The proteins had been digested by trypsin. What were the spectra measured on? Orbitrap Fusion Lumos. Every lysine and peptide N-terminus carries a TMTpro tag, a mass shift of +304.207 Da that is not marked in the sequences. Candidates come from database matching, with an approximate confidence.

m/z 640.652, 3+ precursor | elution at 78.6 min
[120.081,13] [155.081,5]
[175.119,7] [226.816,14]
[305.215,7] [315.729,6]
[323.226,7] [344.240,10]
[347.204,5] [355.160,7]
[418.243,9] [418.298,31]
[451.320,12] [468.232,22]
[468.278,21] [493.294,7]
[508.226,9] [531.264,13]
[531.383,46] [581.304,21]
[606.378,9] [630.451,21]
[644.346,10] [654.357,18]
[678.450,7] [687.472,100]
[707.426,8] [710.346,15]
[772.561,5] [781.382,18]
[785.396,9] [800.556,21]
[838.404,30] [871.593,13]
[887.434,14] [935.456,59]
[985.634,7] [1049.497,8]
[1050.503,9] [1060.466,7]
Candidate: YWMTFNEINNQR
Match probability: 99%
Molecular formula: C80[13C]7H127N21[15N]2O24S
Calculated mass: 1918.9321 Da
Intensity explained: 17%
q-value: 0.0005
Measured neutral mass: 1918.934 Da
Residues whose order the peaks leave open: T4-F5, N6-E7, N9-Q11
Fragment assignments:
ion	m/z
y1	175.119
y4	531.264
y5	644.346
y7	887.434
b1	468.278
b2	654.357
b3	785.396
immonium F	120.081
cleaved tag	305.215
Likely co-fragmented peptide: LIVGLANPGAEYAATR, 3+, precursor 640.70. Ions: y3 347.204, y4 418.243, b2 531.383, y5 581.304, b3 630.451, b4 687.472, y6 710.346, y7 781.382, b5 800.556, y8 838.404, b6 871.593, y9 935.456, b7 985.634, y10 1049.497